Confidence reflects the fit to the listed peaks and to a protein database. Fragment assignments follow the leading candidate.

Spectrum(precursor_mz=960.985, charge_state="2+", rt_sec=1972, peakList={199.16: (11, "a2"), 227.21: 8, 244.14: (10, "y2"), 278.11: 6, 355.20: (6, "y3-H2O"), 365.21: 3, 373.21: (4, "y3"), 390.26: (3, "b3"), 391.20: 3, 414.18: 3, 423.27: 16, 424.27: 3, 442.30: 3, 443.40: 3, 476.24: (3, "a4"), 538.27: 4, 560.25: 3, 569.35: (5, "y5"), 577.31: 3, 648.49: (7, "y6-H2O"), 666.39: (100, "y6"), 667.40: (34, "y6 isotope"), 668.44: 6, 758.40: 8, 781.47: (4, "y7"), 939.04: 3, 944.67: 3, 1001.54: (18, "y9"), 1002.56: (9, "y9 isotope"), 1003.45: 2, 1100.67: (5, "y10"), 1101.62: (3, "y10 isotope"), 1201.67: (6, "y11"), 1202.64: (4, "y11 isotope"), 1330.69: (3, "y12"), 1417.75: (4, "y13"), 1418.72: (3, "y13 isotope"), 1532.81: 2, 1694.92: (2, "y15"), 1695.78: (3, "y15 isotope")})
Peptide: LIYNSETVGYDPPVEPK - 99%
Elemental formula: C88H133N19O29
Monoisotopic mass: 1919.9517 Da
Precursor neutral mass: 1919.955 Da

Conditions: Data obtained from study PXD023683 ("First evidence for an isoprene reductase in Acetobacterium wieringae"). The sample: organism: enrichment culture (Acetobacterium wieringae and Comamonas sp.); material: cells; medium: H2/bicarbonate minimal medium; treatment: isoprene; time: 10 days. The enzyme used for digestion was trypsin. Mass spectrometer: Orbitrap Fusion Lumos. Fragmentation method: HCD. Fragments were measured at unit resolution, so match them within 0.5 m/z.